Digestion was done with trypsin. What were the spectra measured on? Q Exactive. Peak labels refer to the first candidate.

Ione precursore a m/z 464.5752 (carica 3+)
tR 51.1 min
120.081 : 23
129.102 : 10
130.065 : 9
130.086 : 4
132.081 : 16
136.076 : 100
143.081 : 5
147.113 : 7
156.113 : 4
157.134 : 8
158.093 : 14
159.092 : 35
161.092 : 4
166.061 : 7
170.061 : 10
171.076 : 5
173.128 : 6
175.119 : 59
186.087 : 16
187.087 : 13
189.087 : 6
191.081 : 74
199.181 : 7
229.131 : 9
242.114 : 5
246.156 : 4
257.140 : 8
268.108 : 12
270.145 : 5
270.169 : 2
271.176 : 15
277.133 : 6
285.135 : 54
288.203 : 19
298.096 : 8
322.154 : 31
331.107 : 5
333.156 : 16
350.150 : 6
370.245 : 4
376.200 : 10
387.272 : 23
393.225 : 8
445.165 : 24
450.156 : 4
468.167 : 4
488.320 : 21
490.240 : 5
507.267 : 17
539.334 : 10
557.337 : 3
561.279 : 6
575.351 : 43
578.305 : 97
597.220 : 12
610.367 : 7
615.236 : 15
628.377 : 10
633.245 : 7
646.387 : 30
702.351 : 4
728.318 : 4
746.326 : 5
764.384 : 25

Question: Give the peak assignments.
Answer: y1 +R (175.119) | y2 +L (288.203) | y3 +V (387.272) | y4 +T (488.320) | y5 +S (575.351) | y6 +A (646.387) | b2 +FH (285.135) | b3 +C[Carbamidomethyl] (445.165) | b5 +ST (633.245) | b6 +L (746.326) | y1-NH3 (158.093) | y2-NH3 (271.176) | y3-NH3 (370.245) | y5-H2O (557.337) | y6-H2O (628.377) | b5-H2O (615.236) | b6-H2O (728.318) | a2 (257.140) | F immonium (120.081)

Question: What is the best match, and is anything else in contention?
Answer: FHC[Carbamidomethyl]STLASTVLR - confident